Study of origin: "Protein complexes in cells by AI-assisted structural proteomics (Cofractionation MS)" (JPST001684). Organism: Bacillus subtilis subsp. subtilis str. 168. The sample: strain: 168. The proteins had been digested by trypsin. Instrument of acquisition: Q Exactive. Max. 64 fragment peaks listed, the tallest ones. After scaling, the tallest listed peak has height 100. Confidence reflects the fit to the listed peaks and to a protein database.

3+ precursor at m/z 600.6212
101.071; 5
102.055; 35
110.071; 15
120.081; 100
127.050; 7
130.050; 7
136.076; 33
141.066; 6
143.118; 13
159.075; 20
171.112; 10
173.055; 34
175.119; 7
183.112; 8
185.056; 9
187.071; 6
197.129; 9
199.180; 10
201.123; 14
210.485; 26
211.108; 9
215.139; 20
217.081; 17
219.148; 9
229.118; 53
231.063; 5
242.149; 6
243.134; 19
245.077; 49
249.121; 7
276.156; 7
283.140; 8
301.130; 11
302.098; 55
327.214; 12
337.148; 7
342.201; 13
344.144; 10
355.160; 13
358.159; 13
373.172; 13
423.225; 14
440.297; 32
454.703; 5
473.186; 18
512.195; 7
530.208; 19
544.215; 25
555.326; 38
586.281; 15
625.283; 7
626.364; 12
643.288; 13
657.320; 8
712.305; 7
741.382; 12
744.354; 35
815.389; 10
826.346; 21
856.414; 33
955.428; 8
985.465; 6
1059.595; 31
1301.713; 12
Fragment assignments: {"y(2) +EK": 276.156, "y(3) +F": 423.225, "y(4) +Y": 586.281, "y(5) +A": 657.320, "y(6) +S": 744.354, "y(7) +A": 815.389, "b(3) +RAV": 327.214, "b(4) +L": 440.297, "b(5) +N[+0.9840]": 555.326, "b(6) +A": 626.364, "b(7) +D": 741.382, "b(8) +D": 856.414, "b(9) +E": 985.465, "int. N[+0.9840]AD": 302.098, "imm. E": 102.055, "imm. F": 120.081, "imm. Y": 136.076}
Best hit: RAVLN[+0.9840]ADDEASAYFEK
Confidence: firm
Molecular formula: C78H118N20O29
Mass error: +2.4 ppm
Bonds covered: 12 of 15
From protein: UDP-N-acetylmuramoyl-L-alanyl-D-glutamate--2,6-diaminopimelate ligase (murE, Q03523)
Taxon: Bacillus subtilis
Measured neutral mass: 1798.842 Da